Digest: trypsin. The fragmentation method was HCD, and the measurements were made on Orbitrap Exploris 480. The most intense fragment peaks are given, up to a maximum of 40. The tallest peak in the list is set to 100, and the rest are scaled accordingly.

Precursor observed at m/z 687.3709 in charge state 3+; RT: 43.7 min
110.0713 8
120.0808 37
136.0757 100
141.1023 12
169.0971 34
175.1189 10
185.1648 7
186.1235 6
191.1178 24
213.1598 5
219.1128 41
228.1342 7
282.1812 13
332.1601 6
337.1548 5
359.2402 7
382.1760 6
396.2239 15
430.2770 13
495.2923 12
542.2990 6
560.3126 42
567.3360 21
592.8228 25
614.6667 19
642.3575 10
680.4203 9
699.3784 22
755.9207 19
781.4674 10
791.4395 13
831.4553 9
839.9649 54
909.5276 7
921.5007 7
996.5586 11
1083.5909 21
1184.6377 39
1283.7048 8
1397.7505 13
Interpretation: FAYPAINVTSSQTLHAALR
ID confidence: very strong
Monoisotopic mass: 2059.0851 Da; Error: +2.8 ppm; Bond coverage: 16 of 18; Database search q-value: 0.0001; Measured neutral mass: 2059.091 Da; Order not shown by the fragments: F1-A2, A17-L18
Interpreted peaks: 110.07: Imm-H, 120.08: Imm-F, 136.08: Imm-Y, 141.10: PA-CO internal, 169.10: PA internal, 175.12: y1, 191.12: a2, 219.11: b2, 228.13: IN internal, 282.18: PAI internal, 332.16: AYP internal, 359.24: y3, 382.18: b3, 396.22: PAIN internal, 430.28: y4, 495.29: PAINV internal, 542.30: y10++, 560.31: y16+++, 567.34: y5, 592.82: y11++, 614.67: y17+++, 642.36: y12++, 680.42: y6, 699.38: y13++, 755.92: y14++, 781.47: y7, 791.44: y15++, 831.46: y16-NH3++, 839.96: y16++, 909.53: y8, 921.50: y17++, 996.56: y9, 1083.59: y10, 1184.64: y11, 1283.70: y12, 1397.75: y13